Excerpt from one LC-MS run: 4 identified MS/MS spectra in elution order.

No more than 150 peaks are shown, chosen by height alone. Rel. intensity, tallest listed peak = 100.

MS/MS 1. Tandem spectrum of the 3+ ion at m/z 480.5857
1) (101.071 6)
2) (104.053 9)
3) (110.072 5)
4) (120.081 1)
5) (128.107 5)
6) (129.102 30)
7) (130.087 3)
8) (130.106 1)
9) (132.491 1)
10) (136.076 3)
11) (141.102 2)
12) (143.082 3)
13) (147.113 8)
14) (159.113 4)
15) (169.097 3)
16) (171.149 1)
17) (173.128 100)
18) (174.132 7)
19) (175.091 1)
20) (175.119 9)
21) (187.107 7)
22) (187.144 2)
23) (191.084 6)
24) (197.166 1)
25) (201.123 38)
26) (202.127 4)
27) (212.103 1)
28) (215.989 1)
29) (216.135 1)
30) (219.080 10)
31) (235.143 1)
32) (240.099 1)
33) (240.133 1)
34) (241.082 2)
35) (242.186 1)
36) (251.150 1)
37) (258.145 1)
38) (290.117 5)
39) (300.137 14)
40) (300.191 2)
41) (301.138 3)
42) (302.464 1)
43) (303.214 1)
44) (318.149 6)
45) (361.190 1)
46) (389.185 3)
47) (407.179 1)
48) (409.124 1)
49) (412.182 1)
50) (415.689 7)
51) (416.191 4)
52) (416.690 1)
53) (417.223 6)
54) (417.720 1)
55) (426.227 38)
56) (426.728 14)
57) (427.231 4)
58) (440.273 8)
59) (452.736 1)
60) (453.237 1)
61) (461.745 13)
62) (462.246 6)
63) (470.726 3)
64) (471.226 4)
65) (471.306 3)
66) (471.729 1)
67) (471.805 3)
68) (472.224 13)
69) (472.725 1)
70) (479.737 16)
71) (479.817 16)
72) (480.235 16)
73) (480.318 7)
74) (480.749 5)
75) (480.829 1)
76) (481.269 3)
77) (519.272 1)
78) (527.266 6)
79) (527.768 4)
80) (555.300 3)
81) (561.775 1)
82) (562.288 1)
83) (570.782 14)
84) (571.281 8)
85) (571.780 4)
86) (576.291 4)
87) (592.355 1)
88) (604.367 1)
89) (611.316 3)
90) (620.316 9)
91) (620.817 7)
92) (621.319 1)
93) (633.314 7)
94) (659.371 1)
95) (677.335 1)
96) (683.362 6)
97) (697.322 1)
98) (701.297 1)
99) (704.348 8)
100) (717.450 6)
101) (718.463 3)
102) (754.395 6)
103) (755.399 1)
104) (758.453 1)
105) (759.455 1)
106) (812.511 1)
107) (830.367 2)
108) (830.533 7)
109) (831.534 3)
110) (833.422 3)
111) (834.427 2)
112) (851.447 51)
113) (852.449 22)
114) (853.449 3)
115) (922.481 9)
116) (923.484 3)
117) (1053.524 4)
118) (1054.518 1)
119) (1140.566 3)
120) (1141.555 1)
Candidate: TVVSMAPAQDHKR
Estimated confidence: 99%
Molecular formula: C60H102N20O19S
Monoisotopic mass: 1438.7351 Da
Intensity explained: 69%
Taxon: Nasonia vitripennis
Labelled peaks: 101.07 imm Q, 104.05 imm M, 110.07 imm H, 141.10 internal AP-CO, 159.11 internal VS-CO, 169.10 internal AP, 173.13 a2, 174.13 a2 iso1, 175.12 y1, 187.11 internal VS, 191.08 internal SM-CO, 201.12 b2, 202.13 b2 iso1, 219.08 internal SM, 240.13 internal APA, 290.12 internal SMA, 300.14 internal MAP, 300.19 b3, 301.14 internal MAP iso1, 303.21 y2, 318.15 internal VSM, 389.19 internal VSMA, 412.18 internal PAQD, 417.22 y7-H2O++, 426.23 y7++, 426.73 y7++ iso1, 427.23 y7++ iso2, 440.27 y3, 452.74 y8-H2O++, 453.24 y8-H2O++ iso1, 461.75 y8++, 462.25 y8++ iso1, 527.27 y9++, 527.77 y9++ iso1, 555.30 y4, 561.78 y10-H2O++, 570.78 y10++, 571.28 y10++ iso1, 571.78 y10++ iso2, 611.32 y11-H2O++, 620.32 y11++, 620.82 y11++ iso1, 621.32 y11++ iso2, 633.31 b12++, 677.34 internal PAQDHK, 683.36 y5, 754.40 y6, 755.40 y6 iso1, 851.45 y7, 852.45 y7 iso1, 853.45 y7 iso2, 922.48 y8, 923.48 y8 iso1, 1053.52 y9, 1140.57 y10

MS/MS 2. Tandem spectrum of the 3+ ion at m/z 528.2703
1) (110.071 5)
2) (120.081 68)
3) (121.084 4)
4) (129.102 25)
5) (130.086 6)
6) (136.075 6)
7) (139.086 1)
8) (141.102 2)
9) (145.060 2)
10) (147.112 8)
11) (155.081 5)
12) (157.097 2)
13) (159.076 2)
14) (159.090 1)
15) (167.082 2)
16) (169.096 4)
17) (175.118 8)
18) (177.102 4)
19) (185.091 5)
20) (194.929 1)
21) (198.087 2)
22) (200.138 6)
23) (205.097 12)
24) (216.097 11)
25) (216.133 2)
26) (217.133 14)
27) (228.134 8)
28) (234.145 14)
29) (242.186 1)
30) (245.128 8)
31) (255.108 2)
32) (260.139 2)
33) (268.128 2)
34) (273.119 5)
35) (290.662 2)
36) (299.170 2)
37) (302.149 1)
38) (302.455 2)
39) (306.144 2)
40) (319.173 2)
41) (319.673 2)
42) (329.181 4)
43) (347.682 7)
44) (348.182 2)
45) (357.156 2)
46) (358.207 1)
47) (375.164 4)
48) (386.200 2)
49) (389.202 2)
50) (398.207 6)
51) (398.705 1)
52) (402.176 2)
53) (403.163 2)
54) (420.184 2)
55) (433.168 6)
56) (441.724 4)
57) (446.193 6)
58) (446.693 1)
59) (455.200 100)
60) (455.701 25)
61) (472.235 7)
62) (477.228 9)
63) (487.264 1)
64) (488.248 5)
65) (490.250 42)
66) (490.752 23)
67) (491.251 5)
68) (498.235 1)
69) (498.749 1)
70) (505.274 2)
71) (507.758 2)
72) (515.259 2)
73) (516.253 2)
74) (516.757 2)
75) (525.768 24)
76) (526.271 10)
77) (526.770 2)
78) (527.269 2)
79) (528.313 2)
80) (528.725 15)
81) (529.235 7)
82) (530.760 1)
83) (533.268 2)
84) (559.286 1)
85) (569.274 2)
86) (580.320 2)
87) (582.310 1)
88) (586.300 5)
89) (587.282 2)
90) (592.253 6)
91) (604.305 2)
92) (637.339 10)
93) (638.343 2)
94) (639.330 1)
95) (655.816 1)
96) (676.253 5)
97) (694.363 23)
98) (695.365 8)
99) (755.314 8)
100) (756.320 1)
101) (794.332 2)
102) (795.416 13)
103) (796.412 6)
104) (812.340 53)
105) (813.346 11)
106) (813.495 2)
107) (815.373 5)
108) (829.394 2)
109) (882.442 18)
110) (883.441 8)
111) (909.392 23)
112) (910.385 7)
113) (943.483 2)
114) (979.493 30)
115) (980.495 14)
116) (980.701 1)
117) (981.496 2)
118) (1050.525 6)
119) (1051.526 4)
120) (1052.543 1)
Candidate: FGTNIAPSTGGGGYKR
Estimated confidence: 99%
Molecular formula: C69H107N21O22
Monoisotopic mass: 1581.7900 Da
Intensity explained: 51%
Labelled peaks: 120.08 imm F, 121.08 imm F iso1, 136.08 imm Y, 141.10 internal AP-CO, 157.10 internal PS-CO, 159.08 internal GT, 167.08 internal PS-H2O, 169.10 internal AP, 175.12 y1, 177.10 a2, 185.09 internal PS, 198.09 internal TN-H2O, 200.14 internal NI-CO, 205.10 b2, 216.10 internal TN, 228.13 internal NI, 255.11 internal GTN-H2O, 273.12 internal GTN, 290.66 y5++, 299.17 internal NIA, 306.14 b3, 319.17 y6++, 319.67 y6++ iso1, 329.18 internal TNI, 347.68 y7++, 348.18 y7++ iso1, 386.20 internal GTNI, 389.20 y8-H2O++, 398.21 y8++, 398.71 y8++ iso1, 402.18 b4-H2O, 403.16 b4-NH3, 420.18 b4, 441.72 y9++, 490.25 y10++, 490.75 y10++ iso1, 491.25 y10++ iso2, 505.27 a5, 515.26 b5-H2O, 516.76 y11-H2O++, 525.77 y11++, 526.27 y11++ iso1, 526.77 y11++ iso2, 527.27 y11++ iso3, 533.27 b5, 580.32 y5, 582.31 y12++, 586.30 b6-H2O, 587.28 b6-NH3, 604.31 b6, 637.34 y6, 638.34 y6 iso1, 639.33 y13++, 694.36 y7, 695.37 y7 iso1, 795.42 y8, 882.44 y9, 883.44 y9 iso1, 979.49 y10, 980.50 y10 iso1, 981.50 y10 iso2, 1050.53 y11, 1051.53 y11 iso1
Likely co-fragmented peptide: FPGYDNESK, 2+, precursor 528.73. Ions: 147.11 y1, 234.15 y2, 245.13 b2, 302.15 b3, 477.23 y4, 592.25 y5, 755.31 y6, 812.34 y7, 909.39 y8

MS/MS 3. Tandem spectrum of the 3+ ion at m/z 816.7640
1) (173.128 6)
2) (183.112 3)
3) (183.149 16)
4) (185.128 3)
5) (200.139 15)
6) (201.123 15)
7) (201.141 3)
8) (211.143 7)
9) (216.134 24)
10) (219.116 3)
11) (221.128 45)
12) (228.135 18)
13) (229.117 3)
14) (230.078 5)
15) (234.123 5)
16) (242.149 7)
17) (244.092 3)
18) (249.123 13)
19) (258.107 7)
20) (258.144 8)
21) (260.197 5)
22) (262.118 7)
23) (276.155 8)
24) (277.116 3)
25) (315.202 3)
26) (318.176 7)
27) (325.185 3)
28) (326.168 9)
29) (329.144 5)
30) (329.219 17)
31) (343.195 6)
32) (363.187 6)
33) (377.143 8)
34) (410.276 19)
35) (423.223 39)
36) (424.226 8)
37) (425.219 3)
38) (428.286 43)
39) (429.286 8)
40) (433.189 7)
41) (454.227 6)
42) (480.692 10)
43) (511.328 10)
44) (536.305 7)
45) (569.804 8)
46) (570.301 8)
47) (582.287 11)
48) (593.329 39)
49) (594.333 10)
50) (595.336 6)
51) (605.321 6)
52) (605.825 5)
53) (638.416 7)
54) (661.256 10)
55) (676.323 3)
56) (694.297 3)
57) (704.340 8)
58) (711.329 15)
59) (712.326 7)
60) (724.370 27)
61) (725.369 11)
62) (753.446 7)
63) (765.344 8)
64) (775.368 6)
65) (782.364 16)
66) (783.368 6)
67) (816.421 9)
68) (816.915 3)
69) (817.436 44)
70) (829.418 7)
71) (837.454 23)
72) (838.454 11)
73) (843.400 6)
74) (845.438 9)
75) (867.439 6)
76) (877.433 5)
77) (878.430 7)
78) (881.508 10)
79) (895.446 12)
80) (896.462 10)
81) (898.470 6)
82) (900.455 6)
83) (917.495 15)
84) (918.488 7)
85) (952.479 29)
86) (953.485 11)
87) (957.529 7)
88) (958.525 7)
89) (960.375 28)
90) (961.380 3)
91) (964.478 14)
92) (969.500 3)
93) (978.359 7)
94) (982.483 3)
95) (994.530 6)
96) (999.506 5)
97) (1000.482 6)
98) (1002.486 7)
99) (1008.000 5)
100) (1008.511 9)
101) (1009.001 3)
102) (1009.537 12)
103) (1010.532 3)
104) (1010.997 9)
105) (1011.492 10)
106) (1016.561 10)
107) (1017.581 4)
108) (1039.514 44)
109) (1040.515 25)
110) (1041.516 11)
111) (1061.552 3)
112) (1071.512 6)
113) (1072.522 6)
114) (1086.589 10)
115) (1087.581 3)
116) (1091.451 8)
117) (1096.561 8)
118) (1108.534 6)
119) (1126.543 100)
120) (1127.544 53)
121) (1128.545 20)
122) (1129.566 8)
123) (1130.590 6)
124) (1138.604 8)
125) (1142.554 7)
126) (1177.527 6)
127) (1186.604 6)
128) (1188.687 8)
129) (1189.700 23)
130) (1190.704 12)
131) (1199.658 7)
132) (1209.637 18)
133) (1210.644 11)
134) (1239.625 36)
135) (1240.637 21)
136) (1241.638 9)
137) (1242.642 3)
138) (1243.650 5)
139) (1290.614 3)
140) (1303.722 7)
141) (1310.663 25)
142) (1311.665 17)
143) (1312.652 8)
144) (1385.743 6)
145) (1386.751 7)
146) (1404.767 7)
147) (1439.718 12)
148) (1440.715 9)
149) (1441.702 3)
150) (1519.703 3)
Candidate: ISKVPIDQQEALSSDLMGIFEK
Estimated confidence: 99%
Molecular formula: C108H178N26O36S
Monoisotopic mass: 2447.2618 Da
Intensity explained: 59%
Labelled peaks: 173.13 a2, 183.11 b2-H2O, 183.15 internal PI-CO, 185.13 internal AL, 201.12 b2, 211.14 internal PI, 216.13 internal SK, 229.12 internal ID, 244.09 internal DQ, 249.12 internal FE-CO, 258.11 internal QE, 258.14 y2-H2O, 276.16 y2, 277.12 internal FE, 315.20 internal SKV, 326.17 internal PID, 329.14 internal QEA, 329.22 b3, 410.28 b4-H2O, 423.22 y3, 424.23 y3 iso1, 428.29 b4, 429.29 b4 iso1, 454.23 internal PIDQ, 536.31 y4, 569.80 b10++, 570.30 b10++ iso1, 582.29 internal PIDQQ, 593.33 y5, 594.33 y5 iso1, 595.34 y5 iso2, 605.32 b11++, 605.83 b11++ iso1, 638.42 b6, 711.33 internal PIDQQE, 712.33 internal PIDQQE iso1, 724.37 y6, 725.37 y6 iso1, 753.45 b7, 837.45 y7, 838.45 y7 iso1, 881.51 b8, 952.48 y8, 953.49 y8 iso1, 1002.49 y18-NH3++, 1011.00 y18++, 1011.49 y18++ iso1, 1039.51 y9, 1040.52 y9 iso1, 1041.52 y9 iso2, 1108.53 y10-H2O, 1126.54 y10, 1127.54 y10 iso1, 1128.55 y10 iso2, 1138.60 b10, 1209.64 b11, 1210.64 b11 iso1, 1239.63 y11, 1240.64 y11 iso1, 1241.64 y11 iso2, 1242.64 y11 iso3, 1310.66 y12, 1311.67 y12 iso1, 1439.72 y13, 1440.72 y13 iso1

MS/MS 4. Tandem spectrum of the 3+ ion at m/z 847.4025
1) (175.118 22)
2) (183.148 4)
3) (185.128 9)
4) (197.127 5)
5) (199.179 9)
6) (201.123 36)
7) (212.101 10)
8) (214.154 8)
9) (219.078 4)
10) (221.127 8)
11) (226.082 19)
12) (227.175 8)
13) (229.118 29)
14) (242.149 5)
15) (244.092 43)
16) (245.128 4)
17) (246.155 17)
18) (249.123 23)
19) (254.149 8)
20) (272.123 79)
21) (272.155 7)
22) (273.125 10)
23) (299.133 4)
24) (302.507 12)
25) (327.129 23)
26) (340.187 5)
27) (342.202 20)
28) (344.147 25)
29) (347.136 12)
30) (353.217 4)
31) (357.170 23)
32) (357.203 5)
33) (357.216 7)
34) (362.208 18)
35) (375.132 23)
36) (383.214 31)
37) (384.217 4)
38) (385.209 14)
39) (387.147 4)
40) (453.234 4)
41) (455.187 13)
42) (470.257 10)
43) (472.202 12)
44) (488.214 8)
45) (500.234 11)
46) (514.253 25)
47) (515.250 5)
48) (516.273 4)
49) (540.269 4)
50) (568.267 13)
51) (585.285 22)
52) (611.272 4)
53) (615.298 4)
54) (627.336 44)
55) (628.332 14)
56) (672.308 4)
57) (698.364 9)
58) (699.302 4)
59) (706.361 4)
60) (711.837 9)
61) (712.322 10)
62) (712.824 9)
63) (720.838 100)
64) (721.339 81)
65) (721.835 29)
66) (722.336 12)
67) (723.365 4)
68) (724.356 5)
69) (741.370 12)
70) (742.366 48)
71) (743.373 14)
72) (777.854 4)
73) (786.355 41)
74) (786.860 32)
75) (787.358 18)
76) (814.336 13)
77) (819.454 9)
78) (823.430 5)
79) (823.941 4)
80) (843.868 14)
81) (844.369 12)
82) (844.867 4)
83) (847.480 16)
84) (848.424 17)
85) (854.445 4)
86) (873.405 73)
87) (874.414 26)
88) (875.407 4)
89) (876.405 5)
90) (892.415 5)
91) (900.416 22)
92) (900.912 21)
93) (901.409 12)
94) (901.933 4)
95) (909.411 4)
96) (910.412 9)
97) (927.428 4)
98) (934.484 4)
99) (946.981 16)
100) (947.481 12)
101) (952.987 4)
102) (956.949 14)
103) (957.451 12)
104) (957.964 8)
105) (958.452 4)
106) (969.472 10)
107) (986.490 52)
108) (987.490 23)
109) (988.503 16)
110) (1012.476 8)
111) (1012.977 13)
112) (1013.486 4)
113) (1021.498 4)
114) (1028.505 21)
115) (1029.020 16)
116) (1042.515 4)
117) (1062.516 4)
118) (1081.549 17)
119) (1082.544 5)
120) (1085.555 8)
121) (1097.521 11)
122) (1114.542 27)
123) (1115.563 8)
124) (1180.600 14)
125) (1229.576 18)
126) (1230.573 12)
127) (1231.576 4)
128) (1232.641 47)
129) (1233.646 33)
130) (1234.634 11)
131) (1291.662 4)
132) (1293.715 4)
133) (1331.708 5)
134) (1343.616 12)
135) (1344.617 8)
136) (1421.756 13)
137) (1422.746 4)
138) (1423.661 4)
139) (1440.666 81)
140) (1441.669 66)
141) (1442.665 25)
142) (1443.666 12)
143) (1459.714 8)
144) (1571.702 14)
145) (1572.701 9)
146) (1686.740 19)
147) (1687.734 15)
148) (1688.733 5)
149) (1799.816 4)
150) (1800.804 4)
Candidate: GVDLDQLLDMPNDQLMDLMHAR
Estimated confidence: 99%
Molecular formula: C106H174N30O36S3
Monoisotopic mass: 2539.1869 Da
Intensity explained: 70%
Taxon: Nasonia vitripennis
Labelled peaks: 175.12 y1, 199.18 internal LL-CO, 201.12 internal DL-CO, 212.10 internal PN, 214.15 internal QL-CO, 227.18 internal LL, 229.12 internal DL, 242.15 internal QL, 244.09 internal DQ, 246.16 y2, 272.12 b3, 273.13 b3 iso1, 327.13 internal PND, 342.20 internal LLD, 383.21 y3, 384.22 y3 iso1, 385.21 b4, 455.19 internal PNDQ, 470.26 internal LDQL, 472.20 internal DLDQ, 488.21 internal DQLM, 500.23 b5, 514.25 y4, 568.27 internal PNDQL, 611.27 b6-NH3, 615.30 y10++, 627.34 y5, 672.31 y11++, 711.84 y12-H2O++, 712.32 y12-NH3++, 712.82 y12-NH3++ iso1, 720.84 y12++, 721.34 y12++ iso1, 721.84 y12++ iso2, 722.34 y12++ iso3, 723.37 b7-H2O, 724.36 b7-NH3, 741.37 b7, 742.37 y6, 743.37 y6 iso1, 777.85 y13-NH3++, 786.36 y13++, 786.86 y13++ iso1, 787.36 y13++ iso2, 843.87 y14++, 844.37 y14++ iso1, 844.87 y14++ iso2, 873.41 y7, 874.41 y7 iso1, 900.42 y15++, 900.91 y15++ iso1, 901.41 y15++ iso2, 956.95 y16++, 957.45 y16++ iso1, 969.47 b9, 986.49 y8, 987.49 y8 iso1, 1012.48 y17-NH3++, 1012.98 y17-NH3++ iso1, 1013.49 y17-NH3++ iso2, 1097.52 y9-NH3, 1114.54 y9, 1229.58 y10, 1230.57 y10 iso1, 1231.58 y10 iso2, 1343.62 y11, 1344.62 y11 iso1, 1423.66 y12-NH3, 1440.67 y12, 1441.67 y12 iso1, 1442.67 y12 iso2, 1443.67 y12 iso3, 1571.70 y13, 1572.70 y13 iso1, 1686.74 y14, 1687.73 y14 iso1, 1688.73 y14 iso2, 1799.82 y15, 1800.80 y15 iso1

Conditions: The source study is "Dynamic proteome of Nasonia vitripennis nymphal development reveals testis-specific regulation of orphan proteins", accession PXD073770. The analysed material came from Nasonia vitripennis. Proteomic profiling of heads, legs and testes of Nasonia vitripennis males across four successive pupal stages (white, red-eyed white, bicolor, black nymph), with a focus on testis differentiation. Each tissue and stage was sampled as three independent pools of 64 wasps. The protein sample was treated with trypsin for digestion. The mass spectrometer used for acquisition was Q Exactive HF.